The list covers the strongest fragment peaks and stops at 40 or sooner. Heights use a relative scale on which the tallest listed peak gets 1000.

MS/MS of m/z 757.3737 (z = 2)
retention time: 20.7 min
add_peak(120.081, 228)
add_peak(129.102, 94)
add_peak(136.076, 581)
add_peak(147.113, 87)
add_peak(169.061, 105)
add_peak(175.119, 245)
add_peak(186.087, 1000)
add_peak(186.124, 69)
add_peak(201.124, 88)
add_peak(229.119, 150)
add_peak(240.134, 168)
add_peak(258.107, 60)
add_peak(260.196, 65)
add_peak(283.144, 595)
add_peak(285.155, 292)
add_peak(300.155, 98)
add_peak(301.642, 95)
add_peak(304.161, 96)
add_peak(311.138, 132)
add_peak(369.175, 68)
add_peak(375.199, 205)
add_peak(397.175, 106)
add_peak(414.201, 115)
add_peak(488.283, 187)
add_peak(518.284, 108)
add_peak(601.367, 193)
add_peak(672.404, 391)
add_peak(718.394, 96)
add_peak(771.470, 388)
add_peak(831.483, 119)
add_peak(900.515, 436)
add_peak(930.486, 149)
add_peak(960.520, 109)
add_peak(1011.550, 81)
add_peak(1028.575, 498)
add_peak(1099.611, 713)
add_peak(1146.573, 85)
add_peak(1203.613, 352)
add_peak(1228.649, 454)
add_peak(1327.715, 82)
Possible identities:
1. YFGGEELTVEEIK	high, 99%
PTMs: none
Chemical formula: C69H104N14O24
Monoisotopic mass: 1512.7348 Da
Precursor error: -1.3 ppm
Matched intensity: 29%
Bonds covered: 8 of 12
Stretches of unproven order: Y1-F2, G4-E5, T8-V9
What each peak is:
120.08  F immonium
129.10  y1-H2O+
136.08  Y immonium
147.11  y1+
260.20  y2+
283.14  a2+
311.14  b2+
518.28  y4+
718.39  y6+
831.48  y7+
960.52  y8+
1146.57  y10+
1203.61  y11+
Further peaks fit a co-eluting peptide: ANVEAQEVALLAER, 2+, precursor 756.91. Ions: y1+ 175.12, b2+ 186.09, b3+ 285.16, y2+ 304.16, y3+ 375.20, y4+ 488.28, y5+ 601.37, y6+ 672.40, y7+ 771.47, y8+ 900.52, y9+ 1028.58, y10+ 1099.61, y11+ 1228.65, y12+ 1327.72

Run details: Digest: trypsin. For these measurements the instrument was Q Exactive HF and fragmentation was done by HCD.